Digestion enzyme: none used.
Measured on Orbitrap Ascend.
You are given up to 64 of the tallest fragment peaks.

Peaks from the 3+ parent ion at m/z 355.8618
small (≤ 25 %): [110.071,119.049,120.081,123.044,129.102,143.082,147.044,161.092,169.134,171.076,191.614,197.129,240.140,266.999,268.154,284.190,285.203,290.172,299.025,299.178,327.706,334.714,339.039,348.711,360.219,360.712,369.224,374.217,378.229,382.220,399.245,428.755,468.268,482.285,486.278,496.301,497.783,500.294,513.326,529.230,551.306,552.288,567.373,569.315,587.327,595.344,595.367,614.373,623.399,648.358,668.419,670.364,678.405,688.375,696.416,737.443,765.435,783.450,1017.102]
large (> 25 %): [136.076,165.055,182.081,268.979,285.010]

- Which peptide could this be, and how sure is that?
  1. RKNPVTSTY	secure, 99%

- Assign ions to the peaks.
  136.076 (imm(Y)); 182.081 (y1); 567.373 (a5); 765.435 (b7-H2O); 399.245 (b3); 240.140 (b4-NH3^2+); 595.367 (b5); 668.419 (a6); 382.220 (b3-NH3); 696.416 (b6); 191.614 (b3-NH3^2+); 285.203 (b2); 783.450 (b7); 678.405 (b6-H2O); 496.301 (b4); 348.711 (b6^2+)